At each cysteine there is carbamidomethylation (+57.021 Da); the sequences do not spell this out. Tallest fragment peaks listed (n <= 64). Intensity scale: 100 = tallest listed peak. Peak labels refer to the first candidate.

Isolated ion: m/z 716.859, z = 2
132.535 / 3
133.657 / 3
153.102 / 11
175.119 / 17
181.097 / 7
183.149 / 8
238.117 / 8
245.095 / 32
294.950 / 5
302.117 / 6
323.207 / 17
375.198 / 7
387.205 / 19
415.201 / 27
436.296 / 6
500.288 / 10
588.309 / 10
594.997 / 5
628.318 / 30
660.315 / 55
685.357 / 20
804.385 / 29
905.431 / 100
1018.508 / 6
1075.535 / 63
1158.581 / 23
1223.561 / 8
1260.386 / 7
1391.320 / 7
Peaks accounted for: 175.12: y1; 183.15: a2; 245.10: internal PM[+15.9949]; 302.12: internal PM[+15.9949]G; 375.20: y3; 387.21: a4; 415.20: b4; 588.31: y5; 628.32: y12-CH4SO(2+); 660.32: y12(2+); 804.39: y7; 905.43: y8; 1018.51: y9; 1075.54: y10
ID: IPM[+15.9949]GITSENVAER
Est. probability: 99%
PTMs: oxidation on M3 | Chemical formula: C59H101N17O22S | Calculated mass: 1431.7028 Da | Intensity explained: 74% | Species: Homo sapiens | Precursor neutral mass: 1431.703 Da

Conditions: Origin (species): Homo sapiens. The data were collected using HCD fragmentation.